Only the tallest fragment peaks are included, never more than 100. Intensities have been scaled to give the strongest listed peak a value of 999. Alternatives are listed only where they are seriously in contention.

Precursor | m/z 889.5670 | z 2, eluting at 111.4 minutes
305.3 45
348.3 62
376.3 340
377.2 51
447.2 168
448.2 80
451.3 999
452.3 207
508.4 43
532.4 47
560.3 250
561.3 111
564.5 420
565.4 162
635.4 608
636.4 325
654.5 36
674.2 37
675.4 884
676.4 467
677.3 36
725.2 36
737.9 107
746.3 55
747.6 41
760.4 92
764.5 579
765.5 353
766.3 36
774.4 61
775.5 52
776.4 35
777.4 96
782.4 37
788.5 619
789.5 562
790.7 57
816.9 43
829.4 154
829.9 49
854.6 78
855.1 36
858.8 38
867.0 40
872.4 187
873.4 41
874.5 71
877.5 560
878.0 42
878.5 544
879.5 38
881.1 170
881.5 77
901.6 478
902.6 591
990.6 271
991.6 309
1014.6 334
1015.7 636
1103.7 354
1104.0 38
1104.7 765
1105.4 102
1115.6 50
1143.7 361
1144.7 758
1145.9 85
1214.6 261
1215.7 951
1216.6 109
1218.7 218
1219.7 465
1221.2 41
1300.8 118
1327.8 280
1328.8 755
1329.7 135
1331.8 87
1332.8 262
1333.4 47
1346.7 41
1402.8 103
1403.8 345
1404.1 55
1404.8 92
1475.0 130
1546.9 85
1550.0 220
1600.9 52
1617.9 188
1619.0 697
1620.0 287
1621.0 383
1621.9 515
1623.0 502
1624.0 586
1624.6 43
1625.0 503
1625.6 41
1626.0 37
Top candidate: (tmtpro)-AALDLIIEAIK(tmtpro)
Confidence: likely
Other candidates: (tmtpro)-AALDLILEAIK(tmtpro) (long shot)
Marked peaks (top candidate):
m/z 451.3: y1
m/z 675.4: b4
m/z 788.5: b5
m/z 635.4: y3
m/z 764.5: y4
m/z 877.5: y5
m/z 901.6: b6
m/z 676.4: b4 isotope
m/z 564.5: y2
m/z 1143.7: b8
m/z 1103.7: y7
m/z 765.5: y4 isotope
m/z 376.3: b1
m/z 1014.6: b7
m/z 636.4: y3 isotope
m/z 1327.8: b10
m/z 990.6: y6
m/z 1214.6: b9
m/z 560.3: b3
m/z 1218.7: y8
m/z 452.3: y1 isotope
m/z 447.2: b2
m/z 565.4: y2 isotope
m/z 561.3: b3 isotope
m/z 1402.8: y10
m/z 1331.8: y9
m/z 348.3: a1
m/z 377.2: b1 isotope
m/z 532.4: a3

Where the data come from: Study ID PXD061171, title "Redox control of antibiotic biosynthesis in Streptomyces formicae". The material is from Streptomyces formicae. The sample: material: whole-cell biomass; medium: SFM agar; time: 5 days growth. Proteolysis: trypsin. Spectra from Orbitrap Eclipse, fragmentation method CID. The fragment scans are low resolution (about ±0.5 m/z).